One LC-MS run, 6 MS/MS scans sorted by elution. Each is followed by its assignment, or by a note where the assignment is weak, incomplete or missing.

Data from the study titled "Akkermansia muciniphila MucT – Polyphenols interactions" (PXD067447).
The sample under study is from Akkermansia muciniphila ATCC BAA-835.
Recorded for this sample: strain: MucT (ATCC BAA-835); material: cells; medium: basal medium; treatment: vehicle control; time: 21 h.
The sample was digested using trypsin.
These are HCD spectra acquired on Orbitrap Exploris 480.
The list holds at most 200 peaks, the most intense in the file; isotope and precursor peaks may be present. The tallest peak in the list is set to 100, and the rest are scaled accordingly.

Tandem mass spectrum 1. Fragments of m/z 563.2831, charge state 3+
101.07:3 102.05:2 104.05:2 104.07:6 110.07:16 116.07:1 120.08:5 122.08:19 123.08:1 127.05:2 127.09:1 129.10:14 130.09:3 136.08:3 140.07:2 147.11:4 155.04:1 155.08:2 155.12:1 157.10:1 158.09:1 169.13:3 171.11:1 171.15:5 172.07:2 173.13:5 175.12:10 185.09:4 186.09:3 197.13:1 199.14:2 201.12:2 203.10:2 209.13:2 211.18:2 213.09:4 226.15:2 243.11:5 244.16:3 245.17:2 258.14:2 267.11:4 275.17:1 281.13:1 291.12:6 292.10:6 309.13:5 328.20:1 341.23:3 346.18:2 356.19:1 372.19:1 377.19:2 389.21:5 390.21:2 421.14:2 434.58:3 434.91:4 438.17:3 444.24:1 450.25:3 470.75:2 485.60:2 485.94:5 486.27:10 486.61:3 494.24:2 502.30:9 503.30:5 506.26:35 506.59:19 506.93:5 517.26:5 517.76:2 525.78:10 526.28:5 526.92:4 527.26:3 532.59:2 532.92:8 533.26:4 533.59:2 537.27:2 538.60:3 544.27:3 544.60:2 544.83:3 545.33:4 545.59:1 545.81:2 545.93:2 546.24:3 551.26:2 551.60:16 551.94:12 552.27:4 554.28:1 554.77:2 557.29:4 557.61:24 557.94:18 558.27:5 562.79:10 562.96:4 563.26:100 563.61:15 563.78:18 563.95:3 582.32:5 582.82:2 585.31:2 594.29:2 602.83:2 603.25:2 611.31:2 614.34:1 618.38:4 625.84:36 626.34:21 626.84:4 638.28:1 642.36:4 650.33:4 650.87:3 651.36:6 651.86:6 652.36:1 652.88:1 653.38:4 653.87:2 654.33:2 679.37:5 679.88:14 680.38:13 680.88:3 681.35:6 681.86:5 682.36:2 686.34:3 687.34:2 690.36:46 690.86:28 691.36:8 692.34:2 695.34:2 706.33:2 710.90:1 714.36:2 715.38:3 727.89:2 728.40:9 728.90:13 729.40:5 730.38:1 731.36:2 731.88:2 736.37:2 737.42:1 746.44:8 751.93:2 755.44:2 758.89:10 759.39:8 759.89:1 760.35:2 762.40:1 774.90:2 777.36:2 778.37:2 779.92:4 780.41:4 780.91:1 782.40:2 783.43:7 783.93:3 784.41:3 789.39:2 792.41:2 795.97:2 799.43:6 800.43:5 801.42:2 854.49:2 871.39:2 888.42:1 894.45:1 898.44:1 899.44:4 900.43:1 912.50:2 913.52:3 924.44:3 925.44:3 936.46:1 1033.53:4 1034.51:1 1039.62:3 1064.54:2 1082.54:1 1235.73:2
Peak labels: 175.12 [y1+]; 450.25 [y3+]; 650.33 [y5+]; 525.78 [y8++]; 582.32 [y9++]; 625.84 [y10++]; 690.36 [y11++]; 758.89 [y12++]; 506.26 [y12+++]; 172.07 [b2+]; 309.13 [b3+]; 438.17 [b4+]; 158.09 [y1-NH3+]; 936.46 [y7-NH3+]; 1033.53 [y8-NH3+]; 517.26 [y8-NH3++]; 681.35 [y11-H2O++]; 155.04 [b2-NH3+]; 291.12 [b3-H2O+]; 292.10 [b3-NH3+]; 421.14 [b4-NH3+]; 281.13 [a3+]; 557.61 [parent-NH3+++]; 101.07 [imm Q]; 102.05 [imm E]; 110.07 [imm H]; 120.08 [imm F]; 506.59 [y12+++ isotope]; 506.93 [y12+++ 2nd isotope]; 517.76 [y8-NH3++ isotope]; 526.28 [y8++ isotope]; 557.94 [parent-NH3+++ isotope]; 626.34 [y10++ isotope]; 626.84 [y10++ 2nd isotope]; 681.86 [y11-H2O++ isotope]; 682.36 [y11-H2O++ 2nd isotope]; 690.86 [y11++ isotope]; 691.36 [y11++ 2nd isotope]; 759.39 [y12++ isotope]; 759.89 [y12++ 2nd isotope]
Likeliest peptide: GNHESLPFRAEQFR
Confidence: 99%
Protein match: Metallophosphoesterase (Amuc_0149, B2ULU9)

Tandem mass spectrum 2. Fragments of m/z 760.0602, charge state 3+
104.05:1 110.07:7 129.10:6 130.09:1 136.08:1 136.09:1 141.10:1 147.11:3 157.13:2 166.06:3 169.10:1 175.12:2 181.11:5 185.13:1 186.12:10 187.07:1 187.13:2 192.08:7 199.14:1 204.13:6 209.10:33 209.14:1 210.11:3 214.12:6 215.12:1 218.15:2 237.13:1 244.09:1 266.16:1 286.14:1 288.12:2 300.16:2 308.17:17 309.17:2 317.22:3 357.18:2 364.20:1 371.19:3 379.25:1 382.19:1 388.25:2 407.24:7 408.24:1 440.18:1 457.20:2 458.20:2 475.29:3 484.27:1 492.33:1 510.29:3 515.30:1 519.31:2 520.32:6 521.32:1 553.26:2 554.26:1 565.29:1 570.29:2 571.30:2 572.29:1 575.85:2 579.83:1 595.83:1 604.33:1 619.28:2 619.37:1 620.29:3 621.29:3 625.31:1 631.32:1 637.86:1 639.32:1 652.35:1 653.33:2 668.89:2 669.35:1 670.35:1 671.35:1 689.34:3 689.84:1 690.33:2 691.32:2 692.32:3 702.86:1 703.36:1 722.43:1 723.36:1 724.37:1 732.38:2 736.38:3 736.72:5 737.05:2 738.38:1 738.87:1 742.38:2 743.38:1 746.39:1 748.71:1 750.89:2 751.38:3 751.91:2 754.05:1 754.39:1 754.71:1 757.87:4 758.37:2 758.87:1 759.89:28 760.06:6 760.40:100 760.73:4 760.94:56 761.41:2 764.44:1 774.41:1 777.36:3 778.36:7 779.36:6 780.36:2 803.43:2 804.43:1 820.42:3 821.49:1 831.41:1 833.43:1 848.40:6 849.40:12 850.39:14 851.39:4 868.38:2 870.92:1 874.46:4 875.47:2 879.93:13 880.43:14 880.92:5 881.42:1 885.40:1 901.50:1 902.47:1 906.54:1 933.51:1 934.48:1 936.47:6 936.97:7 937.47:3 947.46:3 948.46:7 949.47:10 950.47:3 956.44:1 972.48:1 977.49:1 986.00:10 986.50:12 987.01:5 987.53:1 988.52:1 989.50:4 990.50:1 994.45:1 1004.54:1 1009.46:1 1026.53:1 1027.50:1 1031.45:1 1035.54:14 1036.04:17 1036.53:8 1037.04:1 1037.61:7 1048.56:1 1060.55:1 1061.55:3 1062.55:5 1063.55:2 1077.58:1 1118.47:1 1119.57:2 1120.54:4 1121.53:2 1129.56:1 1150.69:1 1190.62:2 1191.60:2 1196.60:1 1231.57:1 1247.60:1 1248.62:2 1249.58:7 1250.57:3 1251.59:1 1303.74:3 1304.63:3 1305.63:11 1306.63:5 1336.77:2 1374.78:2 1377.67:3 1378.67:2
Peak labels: 147.11 [y1+]; 204.13 [y2+]; 317.22 [y3+]; 388.25 [y4+]; 475.29 [y5+]; 604.33 [y6+]; 732.38 [y7+]; 803.43 [y8+]; 874.46 [y9+]; 1120.54 [y11+]; 1249.58 [y12+]; 1377.67 [y13+]; 689.34 [y13++]; 757.87 [y14++]; 831.41 [y15++]; 879.93 [y16++]; 936.47 [y17++]; 986.00 [y18++]; 1035.54 [y19++]; 736.38 [y20+++]; 209.10 [b2+]; 308.17 [b3+]; 407.24 [b4+]; 520.32 [b5+]; 764.44 [b7+]; 901.50 [b8+]; 515.30 [b9++]; 579.83 [b10++]; 702.86 [b12++]; 738.38 [b13++]; 129.10 [y1-H2O+]; 130.09 [y1-NH3+]; 186.12 [y2-H2O+]; 1231.57 [y12-H2O+]; 870.92 [y16-H2O++]; 977.49 [y18-NH3++]; 1026.53 [y19-H2O++]; 972.48 [b18-H2O++]; 181.11 [a2+]; 379.25 [a4+]; 492.33 [a5+]; 754.39 [parent-NH3+++]; 760.06 [parent+++]; 157.13 [int AL-CO]; 185.13 [int AL]; 187.07 [int DA]; 199.14 [int VV]; 209.14 [int HV-CO]; 237.13 [int HV]; 266.16 [int HK]; 288.12 [int ESA]; 382.19 [int PFH]; 104.05 [imm M]; 110.07 [imm H]; 187.13 [y2-H2O+ isotope]; 210.11 [b2+ isotope]; 309.17 [b3+ isotope]; 408.24 [b4+ isotope]; 521.32 [b5+ isotope]; 689.84 [y13++ isotope]; 703.36 [b12++ isotope]; 736.72 [y20+++ isotope]; 737.05 [y20+++ 2nd isotope]; 758.37 [y14++ isotope]; 758.87 [y14++ 2nd isotope]; 875.47 [y9+ isotope]; 880.43 [y16++ isotope]; 880.92 [y16++ 2nd isotope]; 881.42 [y16++ 3rd isotope]; 936.97 [y17++ isotope]; 937.47 [y17++ 2nd isotope]; 986.50 [y18++ isotope]; 987.01 [y18++ 2nd isotope]; 1036.04 [y19++ isotope]; 1250.57 [y12+ isotope]; 1378.67 [y13+ isotope]
Likeliest peptide: AHVVLPFHKEMDAAQESALGK
Confidence: 99%
Protein match: Adenylosuccinate synthetase (purA, B2UPQ6)
Likely interfering peptide: NVGGELVASAPEMSR, charge 2, m/z 758.87; its peaks: 175.12 [y1+]; 214.12 [b2+]; 570.29 [b6+]; 619.28 [y5+]; 669.35 [b7+]; 690.33 [y6+]; 777.36 [y7+]; 848.40 [y8+]; 947.46 [y9+]; 1060.55 [y10+]

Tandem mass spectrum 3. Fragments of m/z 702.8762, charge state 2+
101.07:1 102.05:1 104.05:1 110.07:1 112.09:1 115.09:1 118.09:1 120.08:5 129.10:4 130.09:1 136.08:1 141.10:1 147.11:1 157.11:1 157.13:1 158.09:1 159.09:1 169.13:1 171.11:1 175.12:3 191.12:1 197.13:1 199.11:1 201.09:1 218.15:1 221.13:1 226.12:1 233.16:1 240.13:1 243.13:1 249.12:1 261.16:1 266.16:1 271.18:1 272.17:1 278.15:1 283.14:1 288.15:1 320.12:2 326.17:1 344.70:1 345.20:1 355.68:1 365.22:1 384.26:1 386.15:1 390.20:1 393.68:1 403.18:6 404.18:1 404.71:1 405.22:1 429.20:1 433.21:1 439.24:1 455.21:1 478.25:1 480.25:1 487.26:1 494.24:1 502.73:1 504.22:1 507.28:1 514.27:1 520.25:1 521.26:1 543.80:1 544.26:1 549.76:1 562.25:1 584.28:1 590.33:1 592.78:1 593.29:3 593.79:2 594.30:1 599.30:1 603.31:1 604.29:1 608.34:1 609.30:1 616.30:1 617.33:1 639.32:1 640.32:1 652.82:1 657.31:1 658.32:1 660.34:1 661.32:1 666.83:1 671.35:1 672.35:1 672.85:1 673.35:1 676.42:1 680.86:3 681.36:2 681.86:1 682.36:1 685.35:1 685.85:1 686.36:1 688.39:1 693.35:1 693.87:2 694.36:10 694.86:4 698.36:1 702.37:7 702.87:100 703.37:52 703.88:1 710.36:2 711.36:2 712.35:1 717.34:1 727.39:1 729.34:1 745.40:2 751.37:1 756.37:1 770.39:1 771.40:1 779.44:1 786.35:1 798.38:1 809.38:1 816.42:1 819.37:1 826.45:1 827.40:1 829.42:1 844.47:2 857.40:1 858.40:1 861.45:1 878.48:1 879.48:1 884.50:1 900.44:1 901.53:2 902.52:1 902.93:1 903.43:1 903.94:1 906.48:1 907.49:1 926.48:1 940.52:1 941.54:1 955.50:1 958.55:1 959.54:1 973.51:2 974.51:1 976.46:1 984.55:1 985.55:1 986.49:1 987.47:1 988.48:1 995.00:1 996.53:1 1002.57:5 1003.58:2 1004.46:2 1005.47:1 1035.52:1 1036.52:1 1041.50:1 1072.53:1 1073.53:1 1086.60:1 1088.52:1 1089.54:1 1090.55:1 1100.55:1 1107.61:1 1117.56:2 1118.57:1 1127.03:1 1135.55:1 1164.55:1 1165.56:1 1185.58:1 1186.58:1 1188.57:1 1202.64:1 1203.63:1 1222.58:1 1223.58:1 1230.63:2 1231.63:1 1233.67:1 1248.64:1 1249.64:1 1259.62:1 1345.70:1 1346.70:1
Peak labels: 175.12 [y1+]; 676.42 [y6+]; 901.53 [y8+]; 1002.57 [y9+]; 1248.64 [y11+]; 288.15 [b2+]; 403.18 [b3+]; 504.22 [b4+]; 729.34 [b6+]; 786.35 [b7+]; 393.68 [b7++]; 857.40 [b8+]; 429.20 [b8++]; 1004.46 [b9+]; 502.73 [b9++]; 1230.63 [b11+]; 157.11 [y1-H2O+]; 158.09 [y1-NH3+]; 271.18 [y2-NH3+]; 384.26 [y3-NH3+]; 884.50 [y8-NH3+]; 984.55 [y9-H2O+]; 616.30 [y11-NH3++]; 386.15 [b3-NH3+]; 693.87 [parent-H2O++]; 694.36 [parent-NH3++]; 702.87 [parent++]; 171.11 [int TP-CO]; 199.11 [int TP]; 226.12 [int PQ]; 233.16 [int FI-CO]; 261.16 [int FI]; 283.14 [int PQG]; 101.07 [imm Q]; 104.05 [imm M]; 112.09 [imm R-NH3]; 120.08 [imm F]; 404.18 [b3+ isotope]; 694.86 [parent-NH3++ isotope]; 703.37 [parent++ isotope]; 703.88 [parent++ 2nd isotope]; 858.40 [b8+ isotope]; 985.55 [y9-H2O+ isotope]; 1003.58 [y9+ isotope]; 1231.63 [b11+ isotope]; 1249.64 [y11+ isotope]
Likeliest peptide: RMDTPQGAFILR
Confidence: 99%
Protein match: tRNA-specific 2-thiouridylase MnmA (mnmA, B2UPK4)

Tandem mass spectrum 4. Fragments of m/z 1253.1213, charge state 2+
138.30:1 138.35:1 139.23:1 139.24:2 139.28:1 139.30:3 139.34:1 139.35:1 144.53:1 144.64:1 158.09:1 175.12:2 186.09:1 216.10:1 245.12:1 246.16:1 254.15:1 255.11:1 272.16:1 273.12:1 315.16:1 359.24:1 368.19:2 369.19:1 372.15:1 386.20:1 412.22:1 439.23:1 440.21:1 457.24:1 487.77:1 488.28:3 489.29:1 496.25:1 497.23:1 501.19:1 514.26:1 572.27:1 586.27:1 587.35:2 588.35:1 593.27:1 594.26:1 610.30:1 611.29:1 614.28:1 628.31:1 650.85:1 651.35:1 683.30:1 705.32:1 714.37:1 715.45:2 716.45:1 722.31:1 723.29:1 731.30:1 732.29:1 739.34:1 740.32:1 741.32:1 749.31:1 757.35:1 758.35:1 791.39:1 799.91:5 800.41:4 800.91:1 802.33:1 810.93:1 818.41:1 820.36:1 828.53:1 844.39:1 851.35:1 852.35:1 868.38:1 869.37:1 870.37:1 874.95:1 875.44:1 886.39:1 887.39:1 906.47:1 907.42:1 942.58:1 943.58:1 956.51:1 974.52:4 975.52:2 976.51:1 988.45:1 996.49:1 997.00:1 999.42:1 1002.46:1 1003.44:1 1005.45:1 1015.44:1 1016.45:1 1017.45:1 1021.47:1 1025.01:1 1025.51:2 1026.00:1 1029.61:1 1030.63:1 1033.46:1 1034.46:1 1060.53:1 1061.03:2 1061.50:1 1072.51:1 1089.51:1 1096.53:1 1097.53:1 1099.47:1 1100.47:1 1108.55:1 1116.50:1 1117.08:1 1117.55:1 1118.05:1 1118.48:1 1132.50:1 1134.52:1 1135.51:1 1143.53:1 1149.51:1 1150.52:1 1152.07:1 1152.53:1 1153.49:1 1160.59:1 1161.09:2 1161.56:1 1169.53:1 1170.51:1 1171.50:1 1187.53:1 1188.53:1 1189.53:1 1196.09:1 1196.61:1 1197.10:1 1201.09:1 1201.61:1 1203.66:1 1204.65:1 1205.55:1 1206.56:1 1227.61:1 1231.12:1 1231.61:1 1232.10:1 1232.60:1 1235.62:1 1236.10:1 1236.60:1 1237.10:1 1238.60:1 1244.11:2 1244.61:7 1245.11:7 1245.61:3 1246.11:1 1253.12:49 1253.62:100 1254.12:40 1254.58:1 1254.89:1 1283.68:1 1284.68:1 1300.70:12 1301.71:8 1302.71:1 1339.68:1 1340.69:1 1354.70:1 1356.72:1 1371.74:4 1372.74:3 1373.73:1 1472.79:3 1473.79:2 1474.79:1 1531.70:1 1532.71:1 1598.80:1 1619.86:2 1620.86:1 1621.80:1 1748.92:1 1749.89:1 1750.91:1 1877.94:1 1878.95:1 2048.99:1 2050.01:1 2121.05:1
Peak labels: 175.12 [y1+]; 974.52 [y8+]; 1356.72 [y12+]; 1598.80 [y14+]; 799.91 [y14++]; 216.10 [b2+]; 315.16 [b3+]; 907.42 [b9+]; 1021.47 [b10+]; 1149.51 [b11+]; 1531.70 [b15+]; 158.09 [y1-NH3+]; 956.51 [y8-H2O+]; 1072.51 [y9-NH3+]; 1339.68 [y12-NH3+]; 791.39 [y14-NH3++]; 1201.09 [y22-NH3++]; 1003.44 [b10-H2O+]; 1132.50 [b11-NH3+]; 1244.11 [parent-H2O++]; 1244.61 [parent-NH3++]; 1253.12 [parent++]; 372.15 [int AADN]; 800.41 [y14++ isotope]; 800.91 [y14++ 2nd isotope]; 975.52 [y8+ isotope]; 1150.52 [b11+ isotope]; 1245.11 [parent-NH3++ isotope]; 1245.61 [parent-NH3++ 2nd isotope]; 1246.11 [parent-NH3++ 3rd isotope]; 1253.62 [parent++ isotope]; 1254.12 [parent++ 2nd isotope]; 1340.69 [y12-NH3+ isotope]; 1532.71 [b15+ isotope]
Likeliest peptide: SQVFSTAADNQPAVDIRICQGER
Confidence: 90%
Protein match: Chaperone protein DnaK (dnaK, B2UKV6)

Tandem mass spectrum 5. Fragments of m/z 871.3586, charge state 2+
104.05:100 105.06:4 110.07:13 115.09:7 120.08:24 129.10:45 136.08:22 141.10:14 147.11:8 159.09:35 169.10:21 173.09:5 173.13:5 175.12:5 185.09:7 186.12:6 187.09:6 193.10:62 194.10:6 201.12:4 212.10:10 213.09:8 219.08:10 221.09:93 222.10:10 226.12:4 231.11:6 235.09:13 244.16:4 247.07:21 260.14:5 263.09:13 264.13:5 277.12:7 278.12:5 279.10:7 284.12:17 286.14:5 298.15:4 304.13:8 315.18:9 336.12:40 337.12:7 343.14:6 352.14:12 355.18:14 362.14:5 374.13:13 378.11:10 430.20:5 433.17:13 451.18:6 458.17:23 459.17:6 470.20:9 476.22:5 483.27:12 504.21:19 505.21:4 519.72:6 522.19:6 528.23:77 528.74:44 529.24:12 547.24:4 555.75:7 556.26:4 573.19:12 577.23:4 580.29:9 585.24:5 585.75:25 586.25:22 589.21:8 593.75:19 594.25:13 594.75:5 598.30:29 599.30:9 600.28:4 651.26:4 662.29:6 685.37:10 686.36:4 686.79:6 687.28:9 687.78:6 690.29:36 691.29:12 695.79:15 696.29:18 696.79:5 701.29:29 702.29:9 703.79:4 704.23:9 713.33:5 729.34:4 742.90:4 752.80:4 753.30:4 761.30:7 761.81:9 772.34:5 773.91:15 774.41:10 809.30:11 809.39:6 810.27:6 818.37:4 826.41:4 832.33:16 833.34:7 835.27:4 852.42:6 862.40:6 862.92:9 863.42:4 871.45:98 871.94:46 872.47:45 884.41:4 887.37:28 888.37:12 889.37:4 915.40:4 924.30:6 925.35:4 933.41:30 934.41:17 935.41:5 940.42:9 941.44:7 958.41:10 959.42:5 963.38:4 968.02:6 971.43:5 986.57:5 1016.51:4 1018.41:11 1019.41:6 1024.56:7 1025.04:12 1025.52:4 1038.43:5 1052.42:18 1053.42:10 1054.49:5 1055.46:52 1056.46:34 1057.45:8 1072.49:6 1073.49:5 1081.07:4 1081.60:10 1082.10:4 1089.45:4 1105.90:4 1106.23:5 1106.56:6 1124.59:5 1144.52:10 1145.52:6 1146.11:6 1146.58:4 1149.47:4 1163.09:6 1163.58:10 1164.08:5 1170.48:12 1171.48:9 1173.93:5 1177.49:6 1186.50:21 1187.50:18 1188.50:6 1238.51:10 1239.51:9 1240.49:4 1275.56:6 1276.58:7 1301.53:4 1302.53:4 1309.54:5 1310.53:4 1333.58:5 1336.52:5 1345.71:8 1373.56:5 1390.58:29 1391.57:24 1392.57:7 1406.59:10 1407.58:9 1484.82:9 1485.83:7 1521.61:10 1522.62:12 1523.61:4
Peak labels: 352.14 [y3+]; 809.30 [y7+]; 1052.42 [y9+]; 1238.51 [y10+]; 1309.54 [y11+]; 1406.59 [y12+]; 703.79 [y12++]; 221.09 [b2+]; 336.12 [b3+]; 433.17 [b4+]; 504.21 [b5+]; 690.29 [b6+]; 818.37 [b7+]; 933.41 [b8+]; 1144.52 [b10+]; 1275.56 [b11+]; 1390.58 [b12+]; 695.79 [b12++]; 1521.61 [b13+]; 761.30 [b13++]; 915.40 [b8-H2O+]; 1373.56 [b12-NH3+]; 686.79 [b12-H2O++]; 687.28 [b12-NH3++]; 752.80 [b13-NH3++]; 193.10 [a2+]; 284.12 [int DPA]; 343.14 [int PNM]; 355.18 [int PAW]; 378.11 [int MDM]; 458.17 [int DPNM]; 470.20 [int DPAW]; 483.27 [int PAWK]; 589.21 [int PNMDM]; 598.30 [int PAWKD]; 104.05 [imm M]; 136.08 [imm Y]; 159.09 [imm W]; 105.06 [imm M isotope]; 194.10 [a2+ isotope]; 222.10 [b2+ isotope]; 337.12 [b3+ isotope]; 505.21 [b5+ isotope]; 599.30 [int PAWKD isotope]; 687.78 [b12-NH3++ isotope]; 691.29 [b6+ isotope]; 696.29 [b12++ isotope]; 696.79 [b12++ 2nd isotope]; 753.30 [b13-NH3++ isotope]; 934.41 [b8+ isotope]; 935.41 [b8+ 2nd isotope]; 1053.42 [y9+ isotope]; 1145.52 [b10+ isotope]; 1239.51 [y10+ isotope]; 1391.57 [b12+ isotope]; 1392.57 [b12+ 2nd isotope]; 1407.58 [y12+ isotope]; 1522.62 [b13+ isotope]; 1523.61 [b13+ 2nd isotope]
Likeliest peptide: GYDPAWKDPNMDMMA
Confidence: 99%
Protein match: XRE family transcriptional regulator (Amuc_0572, B2UPD2)

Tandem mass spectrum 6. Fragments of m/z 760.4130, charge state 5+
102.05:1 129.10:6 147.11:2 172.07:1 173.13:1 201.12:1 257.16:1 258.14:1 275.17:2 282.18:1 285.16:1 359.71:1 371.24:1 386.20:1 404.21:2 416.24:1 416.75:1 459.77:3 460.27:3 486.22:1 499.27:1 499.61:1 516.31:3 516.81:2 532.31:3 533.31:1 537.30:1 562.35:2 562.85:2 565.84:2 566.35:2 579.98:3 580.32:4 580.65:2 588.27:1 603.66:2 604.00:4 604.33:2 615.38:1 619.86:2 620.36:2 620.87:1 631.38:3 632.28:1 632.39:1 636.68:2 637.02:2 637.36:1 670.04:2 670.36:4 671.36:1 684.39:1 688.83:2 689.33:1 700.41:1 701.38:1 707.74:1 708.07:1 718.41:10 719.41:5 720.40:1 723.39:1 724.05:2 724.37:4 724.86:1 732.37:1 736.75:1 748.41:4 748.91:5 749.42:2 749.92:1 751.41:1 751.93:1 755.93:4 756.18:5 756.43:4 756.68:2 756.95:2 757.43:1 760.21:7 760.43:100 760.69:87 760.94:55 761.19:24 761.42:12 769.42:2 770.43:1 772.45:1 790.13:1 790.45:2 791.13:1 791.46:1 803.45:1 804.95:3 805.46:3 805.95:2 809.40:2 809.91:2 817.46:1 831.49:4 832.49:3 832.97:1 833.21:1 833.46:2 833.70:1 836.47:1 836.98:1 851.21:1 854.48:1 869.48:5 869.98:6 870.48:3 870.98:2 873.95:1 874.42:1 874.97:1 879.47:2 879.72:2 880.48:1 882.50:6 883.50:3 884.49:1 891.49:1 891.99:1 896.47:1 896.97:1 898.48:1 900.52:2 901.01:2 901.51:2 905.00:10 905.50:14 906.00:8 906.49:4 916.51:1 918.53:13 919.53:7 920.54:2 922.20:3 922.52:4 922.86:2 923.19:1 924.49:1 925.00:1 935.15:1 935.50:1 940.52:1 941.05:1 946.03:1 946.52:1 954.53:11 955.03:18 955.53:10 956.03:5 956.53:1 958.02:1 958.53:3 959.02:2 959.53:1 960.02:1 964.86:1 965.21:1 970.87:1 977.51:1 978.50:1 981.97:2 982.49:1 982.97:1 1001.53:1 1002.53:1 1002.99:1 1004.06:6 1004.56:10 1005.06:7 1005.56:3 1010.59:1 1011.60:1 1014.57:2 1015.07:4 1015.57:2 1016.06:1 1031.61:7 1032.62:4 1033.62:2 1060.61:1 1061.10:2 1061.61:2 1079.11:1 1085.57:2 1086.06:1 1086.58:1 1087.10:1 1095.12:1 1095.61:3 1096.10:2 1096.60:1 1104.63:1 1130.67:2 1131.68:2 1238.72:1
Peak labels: 147.11 [y1+]; 275.17 [y3+]; 1001.53 [y20++]; 1085.57 [y22++]; 724.05 [y22+++]; 977.51 [y28+++]; 172.07 [b2+]; 285.16 [b3+]; 1238.72 [b12+]; 619.86 [b12++]; 701.38 [b13++]; 129.10 [y1-H2O+]; 258.14 [y3-NH3+]; 671.36 [y14-H2O++]; 854.48 [b16-H2O++]; 257.16 [a3+]; 102.05 [imm E]; 620.36 [b12++ isotope]; 620.87 [b12++ 2nd isotope]; 1086.06 [y22++ isotope]
Likeliest peptide: NGLNATLLAKLEYLNPAGSVKDRIAQAMIDAAEAAGK
Confidence: 45%
Close rivals: NGLNATILAKLEYLNPAGSVKDRIAQAMIDAAEAAGK (prob. 45%)
I/L variants: identical fragment masses.
Likely interfering peptide: ITRPSDVLKLDQEIEAVVLSISVKEQK, charge 4, m/z 760.18; its peaks: 371.24 [b3+]; 404.21 [y3+]; 532.31 [y4+]; 631.38 [y5+]; 718.41 [y6+]; 769.42 [b7+]; 831.49 [y7+]; 882.50 [b8+]; 918.53 [y8+]; 1010.59 [b9+]; 1031.61 [y9+]